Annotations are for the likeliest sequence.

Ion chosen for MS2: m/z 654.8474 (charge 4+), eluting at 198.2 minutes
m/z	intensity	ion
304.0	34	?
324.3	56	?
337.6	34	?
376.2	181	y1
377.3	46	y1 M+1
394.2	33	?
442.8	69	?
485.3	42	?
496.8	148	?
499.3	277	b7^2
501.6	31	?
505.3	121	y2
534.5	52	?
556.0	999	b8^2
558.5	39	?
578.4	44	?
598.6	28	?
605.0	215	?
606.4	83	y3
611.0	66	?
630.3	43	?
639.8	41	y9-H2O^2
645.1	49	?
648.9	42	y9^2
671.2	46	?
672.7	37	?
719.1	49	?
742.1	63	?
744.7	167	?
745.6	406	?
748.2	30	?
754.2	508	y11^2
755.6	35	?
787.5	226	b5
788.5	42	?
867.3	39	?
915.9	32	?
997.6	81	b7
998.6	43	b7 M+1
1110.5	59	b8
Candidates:
1. (+229.16)-MESPIPILPLPT(+79.97)PDAETEK(+229.16) | very likely, 85%
Modified residues: a TMT 6/10/11-plex tag on the N-terminus, phosphorylation on T12 and a TMT 6/10/11-plex tag on K19; Bonds covered: 7 of 18

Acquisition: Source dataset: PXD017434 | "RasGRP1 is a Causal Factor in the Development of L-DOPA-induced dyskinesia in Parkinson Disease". The specimen is from Mus musculus. Recorded for this sample: material: striatum; treatment: L-DOPA; extract: phosphopeptide enrichment (Fe-NTA). The digestion used trypsin. Instrument and fragmentation method: Orbitrap Fusion, CID. Low-resolution MS/MS; allow 0.5 m/z on fragment masses.